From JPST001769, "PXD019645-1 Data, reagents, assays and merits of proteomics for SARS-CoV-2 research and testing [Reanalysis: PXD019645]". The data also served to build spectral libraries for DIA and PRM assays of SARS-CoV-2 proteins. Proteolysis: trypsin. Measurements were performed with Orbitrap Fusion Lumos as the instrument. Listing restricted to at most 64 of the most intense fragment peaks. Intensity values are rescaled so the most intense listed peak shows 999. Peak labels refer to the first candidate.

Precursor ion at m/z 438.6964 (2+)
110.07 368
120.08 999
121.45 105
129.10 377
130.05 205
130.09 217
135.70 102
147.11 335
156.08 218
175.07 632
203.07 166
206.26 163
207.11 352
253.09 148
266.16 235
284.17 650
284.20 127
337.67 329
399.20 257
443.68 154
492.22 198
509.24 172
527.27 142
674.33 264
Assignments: 147.11 is y1 +K | 284.17 is y2 +H | 399.20 is y3 +D | 674.33 is y5 +FQ | 337.67 is y5^2+ | 203.07 is b2 +DS | 129.10 is y1-H2O | 130.09 is y1-NH3 | 266.16 is y2-H2O | 509.24 is y4-H2O | 175.07 is a2 | 253.09 is DH internal | 110.07 is imm(H) | 120.08 is imm(F)
Likeliest peptide: DSFQDHK
Match confidence: 99%
PTMs: none
Chemical formula: C37H53N11O14
Order not shown by the fragments: D1-S2, F3-Q4